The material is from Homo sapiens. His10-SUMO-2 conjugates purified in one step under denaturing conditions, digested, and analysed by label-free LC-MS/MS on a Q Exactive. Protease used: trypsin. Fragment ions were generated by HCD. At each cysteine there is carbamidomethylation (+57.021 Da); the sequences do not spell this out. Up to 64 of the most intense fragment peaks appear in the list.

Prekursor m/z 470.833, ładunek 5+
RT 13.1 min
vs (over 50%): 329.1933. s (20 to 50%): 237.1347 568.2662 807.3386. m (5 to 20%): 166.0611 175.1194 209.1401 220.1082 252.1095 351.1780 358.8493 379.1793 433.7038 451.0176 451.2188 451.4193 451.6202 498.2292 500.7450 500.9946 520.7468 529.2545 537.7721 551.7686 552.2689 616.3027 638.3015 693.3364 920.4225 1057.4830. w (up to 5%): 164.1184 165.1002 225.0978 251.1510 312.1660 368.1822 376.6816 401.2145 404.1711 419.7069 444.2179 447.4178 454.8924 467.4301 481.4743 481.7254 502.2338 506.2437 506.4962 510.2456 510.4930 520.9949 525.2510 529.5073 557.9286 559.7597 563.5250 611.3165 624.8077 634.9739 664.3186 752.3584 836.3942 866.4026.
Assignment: VHNPGHSHVHLPERN(deam)GHDPGR, 99%
Formula: C99H148N38O30
Calculated monoisotopic mass: 2349.1224 Da
Share of listed intensity explained: 64%
From protein: Zinc transporter ZIP10 (SLC39A10, Q9ULF5)
Position in protein: 272-292
Measured neutral mass: 2349.129 Da
Peak assignments: y3²⁺ at 165.10; y1 at 175.12; a2 at 209.14; internal HS at 225.10; b2 at 237.13; internal HL at 251.15; internal HN at 252.11; y3-NH3 at 312.17; y3 at 329.19; b3 at 351.18; b10³⁺ at 368.18; y10³⁺ at 379.18; b8²⁺ at 433.70; y4 at 444.22; y20⁵⁺ at 451.02; y20⁵⁺+i at 451.22; y20⁵⁺+2i at 451.42; y20⁵⁺+3i at 451.62; prec-NH3⁵⁺ at 467.43; internal PERN(deam) at 498.23; b10²⁺ at 551.77; b10²⁺+i at 552.27; y10²⁺ at 568.27; y11²⁺ at 624.81; y17³⁺ at 634.97; y6 at 638.30; y12²⁺ at 693.34; b8 at 866.40